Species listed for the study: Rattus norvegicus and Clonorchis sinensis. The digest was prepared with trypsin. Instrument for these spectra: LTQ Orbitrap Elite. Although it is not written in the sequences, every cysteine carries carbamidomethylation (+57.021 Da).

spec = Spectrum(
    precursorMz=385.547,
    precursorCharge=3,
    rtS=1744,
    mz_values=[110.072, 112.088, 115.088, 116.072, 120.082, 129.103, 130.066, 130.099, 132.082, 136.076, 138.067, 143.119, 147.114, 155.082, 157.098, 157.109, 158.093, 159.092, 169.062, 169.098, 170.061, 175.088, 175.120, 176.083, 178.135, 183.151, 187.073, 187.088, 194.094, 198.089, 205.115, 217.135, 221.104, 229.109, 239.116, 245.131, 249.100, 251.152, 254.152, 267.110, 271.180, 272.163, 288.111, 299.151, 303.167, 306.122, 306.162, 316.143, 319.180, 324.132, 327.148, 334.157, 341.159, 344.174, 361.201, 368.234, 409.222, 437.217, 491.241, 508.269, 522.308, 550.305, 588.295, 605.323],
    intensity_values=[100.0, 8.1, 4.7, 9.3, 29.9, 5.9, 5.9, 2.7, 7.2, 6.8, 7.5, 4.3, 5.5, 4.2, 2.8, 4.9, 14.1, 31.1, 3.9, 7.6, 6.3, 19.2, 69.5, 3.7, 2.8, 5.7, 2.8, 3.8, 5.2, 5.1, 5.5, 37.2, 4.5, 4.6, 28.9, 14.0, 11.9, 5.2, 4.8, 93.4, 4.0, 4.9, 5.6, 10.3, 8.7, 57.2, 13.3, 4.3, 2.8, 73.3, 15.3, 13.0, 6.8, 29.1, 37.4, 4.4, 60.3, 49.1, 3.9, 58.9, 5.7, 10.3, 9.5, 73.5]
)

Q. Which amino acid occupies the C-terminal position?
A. Arginine [R].

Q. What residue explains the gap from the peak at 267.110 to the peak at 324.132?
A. A gap of 57.022 fits glycine (G), residue mass 57.021.

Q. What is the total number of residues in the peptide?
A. Number of residues: 9.

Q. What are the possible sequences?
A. HEGILPFWR (confidence 99%)

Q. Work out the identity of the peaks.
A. 110.072 (immonium H), 112.088 (immonium R-NH3), 120.082 (immonium F), 157.109 (y1-H2O), 158.093 (y1-NH3), 159.092 (immonium W), 169.062 (EG-H2O internal), 175.120 (y1), 187.073 (EG internal), 217.135 (PF-CO internal), 239.116 (a2), 245.131 (PF internal), 249.100 (b2-H2O), 267.110 (b2), 303.167 (y4^2+), 306.122 (b3-H2O), 306.162 (FW-CO internal), 324.132 (b3), 334.157 (FW internal), 344.174 (y2-NH3), 361.201 (y2), 409.222 (a4), 437.217 (b4), 491.241 (y3-NH3), 508.269 (y3), 522.308 (a5), 550.305 (b5), 588.295 (y4-NH3), 605.323 (y4)

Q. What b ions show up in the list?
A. b2, b3, b4 and b5.

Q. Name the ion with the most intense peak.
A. The peak at m/z 110.072 belongs to immonium H, i.e. the immonium ion of histidine.

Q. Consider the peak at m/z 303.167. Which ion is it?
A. The identity of the m/z 303.167 peak is y4^2+: the last 4 residues (PFWR), charge 2+.